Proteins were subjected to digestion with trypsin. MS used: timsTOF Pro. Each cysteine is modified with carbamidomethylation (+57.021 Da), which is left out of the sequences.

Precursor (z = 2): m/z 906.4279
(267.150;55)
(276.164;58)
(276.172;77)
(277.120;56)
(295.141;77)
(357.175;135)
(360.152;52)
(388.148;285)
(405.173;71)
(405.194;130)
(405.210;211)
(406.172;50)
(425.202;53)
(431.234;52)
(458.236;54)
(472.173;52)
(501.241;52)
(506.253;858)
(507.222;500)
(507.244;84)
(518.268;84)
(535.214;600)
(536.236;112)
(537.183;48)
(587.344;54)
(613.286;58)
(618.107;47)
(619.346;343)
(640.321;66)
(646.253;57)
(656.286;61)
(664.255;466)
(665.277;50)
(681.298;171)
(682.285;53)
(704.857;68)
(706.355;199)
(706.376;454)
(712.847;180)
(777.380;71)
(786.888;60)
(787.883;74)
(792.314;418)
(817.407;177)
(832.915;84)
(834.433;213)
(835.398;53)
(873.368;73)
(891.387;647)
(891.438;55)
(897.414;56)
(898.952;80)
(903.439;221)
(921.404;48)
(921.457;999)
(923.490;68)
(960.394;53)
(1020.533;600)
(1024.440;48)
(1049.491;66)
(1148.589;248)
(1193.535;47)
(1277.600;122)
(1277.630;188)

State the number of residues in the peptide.
Residues: 15.

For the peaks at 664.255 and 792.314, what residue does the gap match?
Peak-to-peak difference 128.059; matches glutamine (Q), residue mass 128.059.

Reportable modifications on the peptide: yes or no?
Yes. Modification(s): cyclisation to pyroglutamate on the N-terminus.

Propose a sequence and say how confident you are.
(pyro)-QEFFEQVSQSITETR
Certainty: 0.99
Other possibilities: none

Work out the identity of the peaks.
mz,ion
276.164,y2 +TR
405.210,y3 +E
506.253,y4 +T
619.346,y5 +I
706.376,y6 +S
834.433,y7 +Q
921.457,y8 +S
1020.533,y9 +V
1148.589,y10 +Q
1277.630,y11 +E
712.847,y12++ +F
388.148,b3 +(pyro)-QEF
535.214,b4 +F
664.255,b5 +E
792.314,b6 +Q
891.387,b7 +V
817.407,y7-NH3
903.439,y8-H2O
777.380,y13-H2O++
646.253,b5-H2O
873.368,b7-H2O
960.394,b8-H2O
360.152,a3
507.222,a4
897.414,prec-H2O++
267.150,int(FF-CO)
295.141,int(FF)
357.175,int(EQV)
405.173,int(FEQ)

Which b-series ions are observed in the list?
b3, b4, b5, b6 and b7.

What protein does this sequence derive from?
Membrane fusion protein (MFP) family protein (rsaE, A0A0H3C6E1), residues 252 to 266.

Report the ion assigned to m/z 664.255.
The signal at m/z 664.255 corresponds to b5, namely the first 5 residues (QEFFE), charge 1+.